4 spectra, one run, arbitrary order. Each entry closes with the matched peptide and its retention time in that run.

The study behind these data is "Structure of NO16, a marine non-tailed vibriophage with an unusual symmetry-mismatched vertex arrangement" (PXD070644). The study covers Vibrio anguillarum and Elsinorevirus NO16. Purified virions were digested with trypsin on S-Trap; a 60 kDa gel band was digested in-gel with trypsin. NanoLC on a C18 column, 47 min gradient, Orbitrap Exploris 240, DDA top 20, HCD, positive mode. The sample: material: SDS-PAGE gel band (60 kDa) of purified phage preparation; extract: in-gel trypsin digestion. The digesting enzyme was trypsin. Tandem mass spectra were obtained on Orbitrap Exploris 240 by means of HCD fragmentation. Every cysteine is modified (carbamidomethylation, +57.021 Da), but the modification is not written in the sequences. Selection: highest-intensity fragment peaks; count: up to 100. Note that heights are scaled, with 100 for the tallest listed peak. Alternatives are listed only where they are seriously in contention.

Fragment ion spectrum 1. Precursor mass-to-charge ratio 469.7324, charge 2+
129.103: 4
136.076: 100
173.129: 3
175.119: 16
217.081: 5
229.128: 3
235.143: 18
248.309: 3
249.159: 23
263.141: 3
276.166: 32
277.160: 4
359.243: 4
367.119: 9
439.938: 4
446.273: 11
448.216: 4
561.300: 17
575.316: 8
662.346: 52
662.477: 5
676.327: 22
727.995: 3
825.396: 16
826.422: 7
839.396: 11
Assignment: VYDLGDTR, 0.99
Fragment assignments:
y1 175.119
y2 276.166
y4 448.216
y5 561.300
y6 676.327
y7 839.396
b2 263.141
a2 235.143
internal DT 217.081
immonium Y 136.076
RT: 20.5 min

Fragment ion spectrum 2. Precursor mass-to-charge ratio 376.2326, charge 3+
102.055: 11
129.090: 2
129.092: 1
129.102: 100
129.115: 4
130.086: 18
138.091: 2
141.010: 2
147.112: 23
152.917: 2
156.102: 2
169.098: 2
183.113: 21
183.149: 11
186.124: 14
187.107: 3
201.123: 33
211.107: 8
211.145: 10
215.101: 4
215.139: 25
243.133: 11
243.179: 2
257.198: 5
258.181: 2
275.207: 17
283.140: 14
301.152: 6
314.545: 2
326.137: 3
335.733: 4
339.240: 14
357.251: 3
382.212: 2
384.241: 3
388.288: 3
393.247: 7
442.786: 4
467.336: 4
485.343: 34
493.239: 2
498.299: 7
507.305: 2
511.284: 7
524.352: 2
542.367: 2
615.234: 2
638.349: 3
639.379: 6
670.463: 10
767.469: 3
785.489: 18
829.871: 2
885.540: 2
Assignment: IEVDGKPIKK, 0.99
Fragment assignments:
y1 147.112
y2 275.207
y3 388.288
y4 485.343
y4++ 243.179
y6 670.463
y6++ 335.733
y7 785.489
y7++ 393.247
y8++ 442.786
y9++ 507.305
b2 243.133
y1-H2O 129.102
y1-NH3 130.086
y2-H2O 257.198
y2-NH3 258.181
y4-H2O 467.336
y7-H2O 767.469
y7-H2O++ 384.241
y9-H2O++ 498.299
a2 215.139
internal DGK 301.152
internal KPI 339.240
immonium E 102.055
RT: 37.1 min

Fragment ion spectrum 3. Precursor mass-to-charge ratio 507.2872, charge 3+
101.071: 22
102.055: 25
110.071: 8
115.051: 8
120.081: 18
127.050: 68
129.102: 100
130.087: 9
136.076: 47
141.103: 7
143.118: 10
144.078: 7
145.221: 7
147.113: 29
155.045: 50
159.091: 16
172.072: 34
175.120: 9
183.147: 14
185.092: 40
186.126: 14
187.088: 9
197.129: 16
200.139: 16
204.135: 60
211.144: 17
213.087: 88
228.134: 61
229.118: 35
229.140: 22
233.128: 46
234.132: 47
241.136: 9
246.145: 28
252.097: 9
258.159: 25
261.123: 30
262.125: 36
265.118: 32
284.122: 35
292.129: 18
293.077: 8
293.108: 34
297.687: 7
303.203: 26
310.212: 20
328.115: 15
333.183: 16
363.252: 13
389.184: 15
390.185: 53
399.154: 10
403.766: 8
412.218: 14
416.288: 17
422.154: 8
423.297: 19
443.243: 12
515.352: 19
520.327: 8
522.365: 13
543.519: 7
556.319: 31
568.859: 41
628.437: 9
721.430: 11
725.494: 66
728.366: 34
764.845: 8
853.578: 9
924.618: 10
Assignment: GNPDPDAKPIVLVGK, 0.99
Fragment assignments:
y1 147.113
y2 204.135
y3 303.203
y4 416.288
y5 515.352
y6 628.437
y7 725.494
y7++ 363.252
y8 853.578
y9 924.618
y10++ 520.327
y11++ 568.859
b2 172.072
y1-H2O 129.102
y1-NH3 130.087
b2-NH3 155.045
b3-NH3 252.097
b8-H2O++ 389.184
a2 144.078
internal PDA 284.122
internal PIV 310.212
internal DPD 328.115
internal DPDA 399.154
internal PDAK 412.218
internal PIVL 423.297
internal PIVLV 522.365
RT: 23.9 min

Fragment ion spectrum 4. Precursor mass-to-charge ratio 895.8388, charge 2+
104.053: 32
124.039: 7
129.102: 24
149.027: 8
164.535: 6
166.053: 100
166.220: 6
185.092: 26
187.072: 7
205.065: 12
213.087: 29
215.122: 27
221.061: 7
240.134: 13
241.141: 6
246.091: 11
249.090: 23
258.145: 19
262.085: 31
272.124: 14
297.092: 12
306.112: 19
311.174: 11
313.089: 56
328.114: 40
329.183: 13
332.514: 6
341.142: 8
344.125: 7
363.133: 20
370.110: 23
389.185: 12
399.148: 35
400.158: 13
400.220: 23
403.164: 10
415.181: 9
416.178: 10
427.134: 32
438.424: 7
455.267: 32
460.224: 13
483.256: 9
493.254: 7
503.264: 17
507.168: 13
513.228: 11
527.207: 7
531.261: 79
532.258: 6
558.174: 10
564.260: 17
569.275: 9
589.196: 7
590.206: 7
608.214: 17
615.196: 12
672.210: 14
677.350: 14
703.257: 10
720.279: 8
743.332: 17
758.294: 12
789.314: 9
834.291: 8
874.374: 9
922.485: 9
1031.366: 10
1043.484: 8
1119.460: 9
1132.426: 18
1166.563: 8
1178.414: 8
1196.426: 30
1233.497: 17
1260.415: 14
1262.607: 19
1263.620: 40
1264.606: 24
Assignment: KEAAMPDMGGMGGMGGM[Oxidation]M[Oxidation], 0.98
Fragment assignments:
y1 166.053
y2 313.089
y3 370.110
y4 427.134
y5 558.174
y6 615.196
y7 672.210
y13 1260.415
b2 258.145
b3 329.183
b4 400.220
b5 531.261
b7 743.332
b8 874.374
b11 1119.460
b13 1233.497
y2-CH4SO 249.090
y3-CH4SO 306.112
y4-CH4SO 363.133
y7-CH4SO 608.214
y13-CH4SO 1196.426
b2-H2O 240.134
b3-H2O 311.174
a5 503.264
internal MGG 246.091
internal GGM[Oxidation] 262.085
internal EAA 272.124
internal MPD 344.125
internal EAAM 403.164
immonium M 104.053
RT: 26.9 min